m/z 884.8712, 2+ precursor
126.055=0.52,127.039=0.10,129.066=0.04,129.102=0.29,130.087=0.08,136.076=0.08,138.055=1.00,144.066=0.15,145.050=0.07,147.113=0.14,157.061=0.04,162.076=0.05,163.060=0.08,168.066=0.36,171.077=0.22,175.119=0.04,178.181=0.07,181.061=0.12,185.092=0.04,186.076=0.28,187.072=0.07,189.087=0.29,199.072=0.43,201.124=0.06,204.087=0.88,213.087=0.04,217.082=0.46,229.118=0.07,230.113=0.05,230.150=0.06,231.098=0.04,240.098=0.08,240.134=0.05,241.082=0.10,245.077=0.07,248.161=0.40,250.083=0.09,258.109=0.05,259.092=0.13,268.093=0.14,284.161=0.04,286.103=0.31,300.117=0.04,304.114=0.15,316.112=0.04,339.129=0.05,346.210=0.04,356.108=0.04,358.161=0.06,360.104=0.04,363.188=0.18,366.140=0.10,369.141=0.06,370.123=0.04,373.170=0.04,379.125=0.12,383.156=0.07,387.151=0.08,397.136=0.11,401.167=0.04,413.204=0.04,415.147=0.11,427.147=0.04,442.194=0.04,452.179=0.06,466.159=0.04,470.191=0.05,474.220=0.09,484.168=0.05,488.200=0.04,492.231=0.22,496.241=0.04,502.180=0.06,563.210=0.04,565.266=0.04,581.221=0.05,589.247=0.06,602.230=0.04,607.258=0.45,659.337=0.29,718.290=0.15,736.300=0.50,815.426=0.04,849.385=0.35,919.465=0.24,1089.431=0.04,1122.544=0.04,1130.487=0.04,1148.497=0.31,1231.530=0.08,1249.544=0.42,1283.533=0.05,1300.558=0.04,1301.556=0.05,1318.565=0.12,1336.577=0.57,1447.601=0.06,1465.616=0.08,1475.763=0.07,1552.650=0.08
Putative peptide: ESSESTN(-nh3)TTIEDEDTK, 70%
Measured neutral mass: 1767.728 Da
Marked peaks:
147.113 y1 +K
248.161 y2 +T
363.188 y3 +D
492.231 y4 +E
607.258 y5 +D
736.300 y6 +E
849.385 y7 +I
1148.497 y10 +N(-nh3)TT
1249.544 y11 +T
1336.577 y12 +S
1465.616 y13 +E
1552.650 y14 +S
217.082 b2 +ES
304.114 b3 +S
129.102 y1-18
130.087 y1-17
230.150 y2-18
474.220 y4-18
589.247 y5-18
718.290 y6-18
1130.487 y10-18
1231.530 y11-18
1318.565 y12-18
1447.601 y13-18
199.072 b2-18
286.103 b3-18
415.147 b4-18
502.180 b5-18
189.087 a2
245.077 int ED
300.117 int TN(-nh3)T
358.161 int IED
360.104 int DED
387.151 int STN(-nh3)T
401.167 int TN(-nh3)TT
413.204 int N(-nh3)TTI

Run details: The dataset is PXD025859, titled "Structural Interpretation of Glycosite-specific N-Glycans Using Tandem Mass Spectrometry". Experimental condition: organism: Mus musculus; material: brain; treatment: sialidase. The proteins had been digested by trypsin. Setup: Orbitrap Fusion Lumos, HCD.